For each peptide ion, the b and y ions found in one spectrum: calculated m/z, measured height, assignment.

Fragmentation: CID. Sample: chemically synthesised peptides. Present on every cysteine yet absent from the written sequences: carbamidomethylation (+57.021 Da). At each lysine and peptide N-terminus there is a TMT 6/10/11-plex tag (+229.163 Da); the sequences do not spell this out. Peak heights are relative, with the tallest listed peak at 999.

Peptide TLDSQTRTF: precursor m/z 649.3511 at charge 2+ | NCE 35
267.134;42 <y2+>
331.218;83 <b1+>
444.302;83 <b2+>
484.246;250 <y8++>
516.288;291 <b7++>
524.283;166 <y4+>
559.329;999 <b3+>
566.812;624 <b8++>
739.373;874 <y6+>
774.419;83 <b5+>
854.400;83 <y7+>
875.467;42 <b6+>
967.484;83 <y8+>

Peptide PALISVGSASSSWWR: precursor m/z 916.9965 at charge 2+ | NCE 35
327.223;30 <b1+>
361.198;40 <y2+>
398.260;400 <b2+>
440.209;10 <y7++>
483.725;140 <y8++>
511.344;679 <b3+>
512.236;130 <y9++>
547.278;30 <y3+>
561.770;50 <y10++>
605.286;60 <y11++>
624.428;549 <b4+>
634.310;50 <y4+>
661.828;30 <y12++>
711.460;420 <b5+>
718.370;20 <y13++>
721.342;90 <y5+>
753.889;10 <y14++>
808.374;160 <y6+>
810.529;200 <b6+>
867.550;350 <b7+>
879.411;190 <y7+>
954.582;130 <b8+>
966.443;230 <y8+>
1023.464;649 <y9+>
1025.619;80 <b9+>
1112.651;100 <b10+>
1122.533;200 <y10+>
1199.683;30 <b11+>
1209.565;999 <y11+>
1286.715;70 <b12+>
1322.649;539 <y12+>
1435.733;270 <y13+>
1472.795;40 <b13+>
1506.770;70 <y14+>
1658.874;130 <b14+>

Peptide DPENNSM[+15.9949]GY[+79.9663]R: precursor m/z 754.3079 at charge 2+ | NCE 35
345.197;999 <b1+>
418.149;20 <y2+>
442.250;20 <b2+>
475.170;30 <y3+>
533.687;20 <y8++>
571.292;190 <b3+>
582.213;40 <y9++>
622.206;40 <y4+>
685.335;110 <b4+>
709.237;120 <y5+>
799.378;70 <b5+>
823.280;40 <y6+>
886.410;50 <b6+>
937.323;90 <y7+>
1033.446;30 <b7+>
1066.366;20 <y8+>
1090.467;20 <b8+>
1163.419;879 <y9+>
1333.497;60 <b9+>

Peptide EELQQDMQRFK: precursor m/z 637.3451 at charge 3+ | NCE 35
340.226;20 <y3++>
359.213;80 <b1+>
376.276;170 <y1+>
404.256;20 <y4++>
469.776;999 <y5++>
488.255;200 <b2+>
523.344;300 <y2+>
527.289;50 <y6++>
591.319;50 <y7++>
601.339;180 <b3+>
655.348;50 <y8++>
679.445;10 <y3+>
694.346;150 <b9++>
711.890;300 <y9++>
729.398;200 <b4+>
767.880;70 <b10++>
776.411;290 <y10++>
807.504;10 <y4+>
857.457;70 <b5+>
938.544;30 <y5+>
972.484;639 <b6+>
1053.571;10 <y6+>
1103.524;40 <b7+>
1231.583;20 <b8+>

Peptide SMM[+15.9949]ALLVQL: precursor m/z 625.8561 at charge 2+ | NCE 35
260.160;405 <y2+>
359.229;216 <y3+>
448.243;108 <b2+>
472.313;135 <y4+>
585.397;54 <y5+>
595.278;135 <b3+>
666.315;54 <b4+>
779.399;297 <b5+>
892.483;594 <b6+>
991.552;999 <b7+>

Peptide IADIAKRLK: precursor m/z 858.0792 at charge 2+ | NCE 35
343.254;240 <b1+>
376.276;90 <y1+>
414.291;70 <b2+>
489.360;50 <y2+>
529.318;360 <b3+>
537.382;20 <y5++>
593.924;999 <y6++>
613.903;120 <b7++>
642.402;80 <b4+>
645.461;50 <y3+>
651.437;80 <y7++>
670.445;110 <b8++>
686.956;50 <y8++>
713.440;30 <b5+>
1002.719;50 <y4+>
1070.697;40 <b6+>
1073.756;90 <y5+>
1186.840;340 <y6+>
1226.798;50 <b7+>
1301.867;60 <y7+>
1339.883;60 <b8+>
1372.904;110 <y8+>

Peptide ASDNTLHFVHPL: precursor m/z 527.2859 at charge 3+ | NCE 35
229.155;290 <y2+>
301.207;10 <b1+>
366.214;40 <y3+>
375.208;140 <y6++>
388.239;10 <b2+>
431.750;40 <y7++>
465.282;260 <y4+>
482.274;60 <y8++>
484.754;240 <b7++>
503.266;320 <b3+>
539.296;110 <y9++>
558.288;160 <b8++>
607.822;400 <b9++>
612.350;100 <y5+>
617.309;60 <b4+>
640.325;10 <y11++>
676.351;999 <b10++>
718.357;130 <b5+>
724.878;20 <b11++>
749.409;160 <y6+>
831.441;150 <b6+>
862.493;10 <y7+>
968.500;10 <b7+>
1214.637;30 <b9+>

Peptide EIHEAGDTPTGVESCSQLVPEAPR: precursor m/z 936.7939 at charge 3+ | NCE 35
343.209;40 <y3+>
491.246;10 <b7++>
541.769;10 <b8++>
569.304;490 <y5+>
668.373;40 <y6+>
669.330;30 <b11++>
718.865;30 <b12++>
781.457;20 <y7+>
783.386;50 <b13++>
809.435;10 <b5+>
826.902;20 <b14++>
863.925;30 <y16++>
906.917;20 <b15++>
909.515;20 <y8+>
914.449;40 <y17++>
981.484;30 <b7+>
996.547;10 <y9+>
1014.463;60 <b17++>
1071.005;170 <b18++>
1082.532;20 <b8+>
1120.539;999 <b19++>
1233.586;50 <b21++>
1243.610;20 <y11+>
1269.105;50 <b22++>
1372.653;20 <y12+>

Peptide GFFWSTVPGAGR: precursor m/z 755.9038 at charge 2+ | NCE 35
232.140;10 <y2+>
287.192;170 <b1+>
329.188;10 <y7++>
360.199;60 <y4+>
434.260;430 <b2+>
457.252;939 <y5+>
539.277;40 <y10++>
556.320;160 <y6+>
581.328;599 <b3+>
657.368;250 <y7+>
744.400;519 <y8+>
767.408;260 <b4+>
854.440;210 <b5+>
930.479;609 <y9+>
955.488;609 <b6+>
1054.556;999 <b7+>
1077.548;559 <y10+>
1208.630;30 <b9+>
1224.616;150 <y11+>
1279.667;20 <b10+>
1336.689;80 <b11+>

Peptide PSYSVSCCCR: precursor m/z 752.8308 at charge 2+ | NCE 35
335.150;71 <y2+>
414.255;303 <b2+>
464.675;18 <y7++>
495.180;178 <y3+>
577.318;518 <b3+>
589.723;36 <y9++>
655.211;232 <y4+>
664.350;999 <b4+>
742.243;464 <y5+>
763.419;749 <b5+>
841.311;303 <y6+>
850.451;535 <b6+>
928.343;928 <y7+>
1010.481;375 <b7+>
1091.407;482 <y8+>
1170.512;250 <b8+>
1178.439;285 <y9+>
1330.543;268 <b9+>

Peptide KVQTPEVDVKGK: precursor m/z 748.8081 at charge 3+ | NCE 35
343.752;25 <b2++>
376.276;228 <y1+>
395.781;38 <y3++>
407.781;25 <b3++>
433.297;126 <y2+>
445.315;999 <y4++>
458.305;76 <b4++>
502.829;114 <y5++>
506.831;13 <b5++>
552.363;240 <y6++>
571.353;152 <b6++>
587.428;228 <b1+>
616.884;76 <y7++>
620.887;89 <b7++>
665.411;278 <y8++>
678.400;202 <b8++>
686.497;152 <b2+>
715.935;278 <y9++>
727.935;911 <b9++>
779.964;63 <y10++>
790.555;101 <y3+>
814.555;114 <b3+>
829.498;240 <y11++>
889.624;126 <y4+>
906.564;202 <b10++>
915.603;114 <b4+>
935.074;63 <b11++>
1004.650;89 <y5+>
1012.656;25 <b5+>
1103.719;76 <y6+>
1141.698;89 <b6+>
1240.767;38 <b7+>
1329.814;63 <y8+>
1355.793;303 <b8+>
1430.862;13 <y9+>
1454.862;13 <b9+>

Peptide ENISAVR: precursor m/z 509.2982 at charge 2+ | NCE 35
175.119;440 <y1+>
274.187;30 <y2+>
345.224;80 <y3+>
359.213;210 <b1+>
432.257;120 <y4+>
473.256;220 <b2+>
545.341;110 <y5+>
586.340;210 <b3+>
659.383;320 <y6+>
673.372;450 <b4+>
744.409;999 <b5+>
843.477;649 <b6+>